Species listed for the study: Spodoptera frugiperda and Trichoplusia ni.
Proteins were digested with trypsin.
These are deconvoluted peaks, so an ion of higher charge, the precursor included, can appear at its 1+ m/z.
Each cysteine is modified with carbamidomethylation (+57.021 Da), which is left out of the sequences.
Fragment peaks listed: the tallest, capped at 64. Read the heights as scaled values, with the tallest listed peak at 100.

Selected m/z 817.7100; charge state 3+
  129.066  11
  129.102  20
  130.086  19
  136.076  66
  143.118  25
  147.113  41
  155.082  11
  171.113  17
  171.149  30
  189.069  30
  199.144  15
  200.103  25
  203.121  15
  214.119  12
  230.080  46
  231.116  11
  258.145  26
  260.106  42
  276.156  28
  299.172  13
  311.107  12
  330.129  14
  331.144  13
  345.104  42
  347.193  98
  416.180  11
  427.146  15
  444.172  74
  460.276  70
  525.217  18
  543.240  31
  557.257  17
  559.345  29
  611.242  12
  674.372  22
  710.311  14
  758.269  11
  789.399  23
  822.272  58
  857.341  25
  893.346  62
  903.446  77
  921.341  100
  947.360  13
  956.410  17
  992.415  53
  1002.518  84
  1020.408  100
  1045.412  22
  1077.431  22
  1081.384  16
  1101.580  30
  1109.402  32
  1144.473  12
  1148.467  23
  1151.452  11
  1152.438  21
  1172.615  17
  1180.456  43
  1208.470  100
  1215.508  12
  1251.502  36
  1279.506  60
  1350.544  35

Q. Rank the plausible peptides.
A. YM(ox)N(deam)GHSDVVMGAAVVNDDVIAEK, high, 90%

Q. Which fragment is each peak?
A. 1020.41 -> b9, 1208.47 -> b11, 921.34 -> b8, 347.19 -> y3, 1002.52 -> y9, 903.45 -> y8, 444.17 -> int VNDD, 460.28 -> y4, 136.08 -> immonium Y, 893.35 -> a8, 1279.51 -> b12, 822.27 -> b7, 992.42 -> a9, 345.10 -> int NDD, 260.11 -> int MGA, 147.11 -> y1, 1350.54 -> b13, 171.15 -> int VV-28, 1101.58 -> y10, 189.07 -> int MG, 559.35 -> y5, 276.16 -> y2, 258.15 -> y2-18, 857.34 -> b8-64, 143.12 -> int AV-28, 200.10 -> int GAA, 789.40 -> y7, 674.37 -> y6, 129.10 -> y1-18, 130.09 -> y1-17, 1172.62 -> y11, 171.11 -> int AV, 956.41 -> b9-64, 203.12 -> int VM-28, 199.14 -> int VV, 330.13 -> int DDV, 299.17 -> int GAAV, 331.14 -> int MGAA, 311.11 -> b2, 1144.47 -> b11-64, 214.12 -> int VN, 1215.51 -> b12-64, 1151.45 -> b10, 129.07 -> int GA, 231.12 -> int VM, 758.27 -> b7-64

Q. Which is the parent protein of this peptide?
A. cystathionine gamma-lyase (LOC118272150, A0A2H1VG61, Spodoptera frugiperda), residues 208 to 230.

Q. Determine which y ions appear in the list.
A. y1, y2, y3, y4, y5, y6, y7, y8, y9, y10 and y11.

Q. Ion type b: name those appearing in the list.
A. b2, b7, b8, b9, b10, b11, b12 and b13.

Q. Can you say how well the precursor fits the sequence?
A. Referenced to the computed m/z of 817.7104, the error is -0.5 ppm.